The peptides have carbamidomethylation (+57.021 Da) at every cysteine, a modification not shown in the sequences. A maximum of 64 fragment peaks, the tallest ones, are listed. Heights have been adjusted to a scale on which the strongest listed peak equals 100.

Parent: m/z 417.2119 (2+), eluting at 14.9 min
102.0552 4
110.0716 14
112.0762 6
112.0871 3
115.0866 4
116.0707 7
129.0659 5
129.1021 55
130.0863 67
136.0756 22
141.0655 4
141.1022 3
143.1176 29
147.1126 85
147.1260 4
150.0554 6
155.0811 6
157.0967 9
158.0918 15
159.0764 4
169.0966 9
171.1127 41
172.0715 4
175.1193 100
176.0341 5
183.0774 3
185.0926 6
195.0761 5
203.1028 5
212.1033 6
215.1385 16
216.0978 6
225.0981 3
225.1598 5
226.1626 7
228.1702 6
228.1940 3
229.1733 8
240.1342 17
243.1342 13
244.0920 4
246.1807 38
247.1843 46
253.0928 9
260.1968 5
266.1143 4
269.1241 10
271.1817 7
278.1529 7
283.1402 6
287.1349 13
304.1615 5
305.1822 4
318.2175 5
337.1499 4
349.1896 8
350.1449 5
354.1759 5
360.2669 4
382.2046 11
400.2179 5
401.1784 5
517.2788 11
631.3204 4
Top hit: TTNPAAMK
Confidence: 99%
Chemical formula: C34H60N10O12S | Mass error: -2.4 ppm | Cleavages seen: 5 of 7 | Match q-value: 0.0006
Fragment ions: {"129.1021": "y1-H2O", "130.0863": "y1-NH3", "147.1126": "y1", "185.0926": "b2-H2O", "203.1028": "b2", "240.1342": "int PAA", "278.1529": "y2", "283.1402": "int NPA", "349.1896": "y3", "354.1759": "int NPAA", "517.2788": "y5", "631.3204": "y6"}

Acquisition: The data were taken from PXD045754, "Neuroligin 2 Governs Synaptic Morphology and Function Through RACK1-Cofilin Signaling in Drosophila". This sample is of Drosophila melanogaster origin. Experimental condition: extract: affinity pull-down. Digestion protease: trypsin. Data were collected with HCD fragmentation on Q Exactive.